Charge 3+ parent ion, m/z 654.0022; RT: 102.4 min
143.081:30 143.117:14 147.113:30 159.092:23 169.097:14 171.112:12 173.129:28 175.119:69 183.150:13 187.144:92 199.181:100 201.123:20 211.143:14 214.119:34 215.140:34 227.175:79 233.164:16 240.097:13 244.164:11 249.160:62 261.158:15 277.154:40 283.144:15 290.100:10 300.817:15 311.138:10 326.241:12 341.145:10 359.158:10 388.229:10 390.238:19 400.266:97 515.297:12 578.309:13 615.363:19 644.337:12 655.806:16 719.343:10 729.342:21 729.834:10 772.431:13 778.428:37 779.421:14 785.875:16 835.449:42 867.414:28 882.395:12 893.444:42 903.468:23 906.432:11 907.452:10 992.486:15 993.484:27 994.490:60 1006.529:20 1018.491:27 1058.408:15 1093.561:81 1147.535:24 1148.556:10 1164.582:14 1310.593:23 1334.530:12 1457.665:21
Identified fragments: 175.12 -> y1, 400.27 -> y3, 515.30 -> y4, 644.34 -> y5, 772.43 -> y6, 903.47 -> y7, 1018.49 -> y8, 1147.54 -> y9, 1310.59 -> y10, 655.81 -> y10 2+, 1457.67 -> y11, 729.34 -> y11 2+, 785.88 -> y12 2+, 867.41 -> y13 2+, 227.18 -> b2, 390.24 -> b3, 893.44 -> b14 2+, 199.18 -> a2
Best match: ILYLFYEDMKEDPKR, very high
Calculated mass: 1958.9812 Da | Intensity explained: 38% | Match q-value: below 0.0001

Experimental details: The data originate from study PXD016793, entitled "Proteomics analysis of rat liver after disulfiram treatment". Organism of origin: Rattus norvegicus. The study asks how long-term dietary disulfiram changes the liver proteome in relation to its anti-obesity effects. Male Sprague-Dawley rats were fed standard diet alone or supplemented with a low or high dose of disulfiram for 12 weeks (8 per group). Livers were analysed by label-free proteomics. The sample: strain: Sprague-Dawley; material: liver; treatment: none (standard diet alone); dose: 0 mg/kg body weight; medium: standard diet; time: 12 weeks. The enzyme used for digestion was trypsin. Recorded with HCD fragmentation (instrument: Q Exactive).